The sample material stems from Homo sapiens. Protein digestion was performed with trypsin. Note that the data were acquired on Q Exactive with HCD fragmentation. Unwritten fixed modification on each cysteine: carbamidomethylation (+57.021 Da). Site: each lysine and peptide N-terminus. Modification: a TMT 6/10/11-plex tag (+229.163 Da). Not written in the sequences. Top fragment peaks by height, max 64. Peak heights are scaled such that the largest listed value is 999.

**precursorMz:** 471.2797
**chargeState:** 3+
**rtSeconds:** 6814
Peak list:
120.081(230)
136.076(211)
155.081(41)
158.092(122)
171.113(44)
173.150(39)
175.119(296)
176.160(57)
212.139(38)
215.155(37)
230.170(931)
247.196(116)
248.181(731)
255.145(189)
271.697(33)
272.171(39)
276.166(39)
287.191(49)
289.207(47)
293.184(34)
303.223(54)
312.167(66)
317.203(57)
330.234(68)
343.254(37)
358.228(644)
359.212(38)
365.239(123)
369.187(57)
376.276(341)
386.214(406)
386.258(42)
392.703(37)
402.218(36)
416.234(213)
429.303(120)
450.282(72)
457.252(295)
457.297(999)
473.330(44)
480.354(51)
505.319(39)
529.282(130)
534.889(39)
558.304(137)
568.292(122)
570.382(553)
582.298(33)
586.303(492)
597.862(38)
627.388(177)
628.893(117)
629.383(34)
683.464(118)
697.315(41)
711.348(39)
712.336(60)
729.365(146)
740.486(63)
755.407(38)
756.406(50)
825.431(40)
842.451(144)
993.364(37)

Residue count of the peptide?
12 residues.

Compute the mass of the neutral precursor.
1410.817 Da, which is the difference m/z − 1.00728 multiplied by 3.

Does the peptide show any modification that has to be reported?
No reportable modification.

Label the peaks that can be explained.
155.081 [int(GP)], 158.092 [y1-NH3], 171.113 [int(LG)], 175.119 [y1], 230.170 [tag ion], 255.145 [y2-NH3], 272.171 [y2], 312.167 [y3-NH3], 330.234 [a1], 358.228 [b1], 369.187 [y4-NH3], 386.214 [y4], 429.303 [a2], 457.252 [y5], 457.297 [b2], 558.304 [y6], 570.382 [b3], 683.464 [b4], 711.348 [y8-H2O], 712.336 [y8-NH3], 729.365 [y8], 740.486 [b5], 842.451 [y9]

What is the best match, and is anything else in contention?
#1 QVILGNTAGGPR: 0.99

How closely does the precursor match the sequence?
m/z (calc) = 471.2788; error = +1.9 ppm.

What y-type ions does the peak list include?
y1, y2, y4, y5, y6, y8 and y9.